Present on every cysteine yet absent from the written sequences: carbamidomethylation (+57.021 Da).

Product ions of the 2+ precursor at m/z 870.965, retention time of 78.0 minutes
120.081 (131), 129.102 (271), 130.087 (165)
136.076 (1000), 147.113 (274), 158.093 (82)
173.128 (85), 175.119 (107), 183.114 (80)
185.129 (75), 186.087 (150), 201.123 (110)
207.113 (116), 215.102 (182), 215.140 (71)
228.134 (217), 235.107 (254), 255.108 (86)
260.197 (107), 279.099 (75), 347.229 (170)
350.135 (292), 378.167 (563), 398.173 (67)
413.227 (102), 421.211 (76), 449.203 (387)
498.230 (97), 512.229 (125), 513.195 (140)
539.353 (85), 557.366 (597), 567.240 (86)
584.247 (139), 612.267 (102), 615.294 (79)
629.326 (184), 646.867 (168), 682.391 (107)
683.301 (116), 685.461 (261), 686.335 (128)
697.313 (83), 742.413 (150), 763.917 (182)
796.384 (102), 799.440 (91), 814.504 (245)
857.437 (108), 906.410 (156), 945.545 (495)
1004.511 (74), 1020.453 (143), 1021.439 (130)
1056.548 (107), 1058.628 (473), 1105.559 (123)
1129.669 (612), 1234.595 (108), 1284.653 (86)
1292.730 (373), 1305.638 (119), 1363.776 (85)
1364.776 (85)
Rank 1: VDYAYALMEKPISIK [0.99]
Formula: C81H129N17O23S
Theoretical neutral mass: 1739.9168 Da
Matched intensity: 72%
Bond coverage: 12 of 14
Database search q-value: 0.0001
Observed mass: 1739.915 Da
Stretches of unproven order: V1-D2, P11-I12
Interpreted peaks: 136.08 -> immonium Y; 1129.67 -> y(10); 557.37 -> y(5); 378.17 -> b(3); 945.55 -> y(8); 1058.63 -> y(9); 449.20 -> b(4); 1292.73 -> y(11); 350.14 -> int DYA; 147.11 -> y(1); 129.10 -> y(1)-18; 685.46 -> y(6); 235.11 -> int YA; 814.50 -> y(7); 763.92 -> y(13)^2; 215.10 -> b(2); 347.23 -> y(3); 646.87 -> y(11)^2; 130.09 -> y(1)-17; 513.20 -> int DYAY; 683.30 -> b(6); 207.11 -> int YA-28; 201.12 -> int IS; 682.39 -> y(12)^2; 260.20 -> y(2); 612.27 -> b(5); 796.38 -> b(7); 173.13 -> int IS-28; 539.35 -> y(5)-18; 1364.78 -> y(12) iso1; 1363.78 -> y(12); 183.11 -> int IS-18; 421.21 -> a(4); 279.10 -> int DY; 185.13 -> int AL; 398.17 -> int YAY
Further peaks fit a co-eluting peptide: NASYAETFDLPEEVR (2+), giving 175.12 -> y(1); 186.09 -> b(2); 629.33 -> y(5); 742.41 -> y(6); 857.44 -> y(7); 1004.51 -> y(8); 1105.56 -> y(9); 1234.60 -> y(10); 1305.64 -> y(11)

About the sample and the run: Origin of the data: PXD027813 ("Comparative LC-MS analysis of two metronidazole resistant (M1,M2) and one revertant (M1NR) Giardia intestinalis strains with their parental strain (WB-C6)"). The analysed material came from Giardia lamblia ATCC 50803. Proteomic comparison of two UV-mutagenesis-derived, in vitro selected metronidazole-resistant Giardia intestinalis lines (M1, M2) and a spontaneous sensitive revertant (M1NR) with their parental line WB-C6, to find changes underlying metronidazole resistance. Four replicates per line were grown without metronidazole; M1 was also grown with 20 µM metronidazole. Sample conditions: material: trophozoite cells; medium: TYI-S-33; strain: WB-C6; genotype: parental, metronidazole sensitive. The protease used was trypsin. For these measurements the instrument was Q Exactive Plus and fragmentation was done by HCD.